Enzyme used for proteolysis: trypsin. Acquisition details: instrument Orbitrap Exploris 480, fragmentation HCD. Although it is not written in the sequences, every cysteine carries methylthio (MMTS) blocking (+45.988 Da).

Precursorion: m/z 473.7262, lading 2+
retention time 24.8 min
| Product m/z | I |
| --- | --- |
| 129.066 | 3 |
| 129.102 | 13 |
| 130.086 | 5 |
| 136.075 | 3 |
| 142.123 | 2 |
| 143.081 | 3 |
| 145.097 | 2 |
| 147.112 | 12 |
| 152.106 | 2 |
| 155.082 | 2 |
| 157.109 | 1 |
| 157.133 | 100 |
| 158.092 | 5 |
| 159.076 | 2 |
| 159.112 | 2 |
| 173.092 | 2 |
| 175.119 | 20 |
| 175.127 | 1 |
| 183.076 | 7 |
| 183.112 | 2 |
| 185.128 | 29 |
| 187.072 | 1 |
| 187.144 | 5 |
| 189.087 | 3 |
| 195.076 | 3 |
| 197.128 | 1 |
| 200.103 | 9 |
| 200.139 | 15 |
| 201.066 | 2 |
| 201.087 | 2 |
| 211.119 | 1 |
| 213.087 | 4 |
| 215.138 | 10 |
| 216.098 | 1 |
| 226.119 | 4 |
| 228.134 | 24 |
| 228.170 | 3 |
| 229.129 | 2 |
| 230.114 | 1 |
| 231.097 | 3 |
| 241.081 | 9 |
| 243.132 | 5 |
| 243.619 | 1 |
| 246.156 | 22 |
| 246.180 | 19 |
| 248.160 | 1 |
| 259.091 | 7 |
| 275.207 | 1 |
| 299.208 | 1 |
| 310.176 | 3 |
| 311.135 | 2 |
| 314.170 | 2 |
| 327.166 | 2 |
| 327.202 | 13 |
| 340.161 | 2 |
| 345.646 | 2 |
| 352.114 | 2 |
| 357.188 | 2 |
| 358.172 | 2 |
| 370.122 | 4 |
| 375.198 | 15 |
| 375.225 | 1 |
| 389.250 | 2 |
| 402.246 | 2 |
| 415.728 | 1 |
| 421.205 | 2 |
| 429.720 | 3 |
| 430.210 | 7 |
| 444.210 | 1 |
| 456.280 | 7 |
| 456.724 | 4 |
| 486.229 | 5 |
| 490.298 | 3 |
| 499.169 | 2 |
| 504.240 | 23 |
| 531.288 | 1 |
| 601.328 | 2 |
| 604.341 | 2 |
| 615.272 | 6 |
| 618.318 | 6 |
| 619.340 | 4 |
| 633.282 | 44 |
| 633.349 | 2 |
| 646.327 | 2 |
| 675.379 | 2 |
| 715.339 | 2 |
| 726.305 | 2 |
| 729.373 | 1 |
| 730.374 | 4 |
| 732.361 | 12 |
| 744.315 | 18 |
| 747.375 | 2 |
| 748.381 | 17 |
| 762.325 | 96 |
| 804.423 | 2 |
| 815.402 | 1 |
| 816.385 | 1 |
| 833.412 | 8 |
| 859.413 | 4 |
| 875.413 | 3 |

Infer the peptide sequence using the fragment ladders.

Precursor at m/z 473.7262 and 2+, hence neutral mass 945.438 Da.

y series, C-terminal end first, starting from the mass of water plus a proton (19.018):
y1 175.119: +156.101 = R
y2 246.156: +71.037 = A
y3 375.198: +129.042 = E
y4 504.240: +129.042 = E
y5 633.282: +129.042 = E
y6 762.325: +129.043 = E
y7 875.413: +113.088 = L/I
MH+ minus the last y ion: 71.03 = A

Beginning at a proton (1.007), read the b ions from the N-terminus:
b2 185.128: +184.121 = maybe A + L/I; order not shown
b3 314.170: +129.042 = E

ALEEEEAR is the matched peptide, and its calculated mass is 945.440 Da. The masses do not tell L from I, so that choice is not read from the ladders.

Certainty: 99%
Peak annotations:
mz,ion
157.109,y1-H2O
157.133,a2
158.092,y1-NH3
173.092,int EA-CO
175.119,y1
183.076,int EA-H2O
185.128,b2
201.087,int EA
215.138,int LE-CO
229.129,y2-NH3
231.097,int EE-CO
241.081,int EE-H2O
243.132,int LE
243.619,y4-H2O^2+
246.156,y2
259.091,int EE
314.170,b3
357.188,y3-H2O
358.172,y3-NH3
375.198,y3
486.229,y4-H2O
504.240,y4
615.272,y5-H2O
633.282,y5
744.315,y6-H2O
762.325,y6
875.413,y7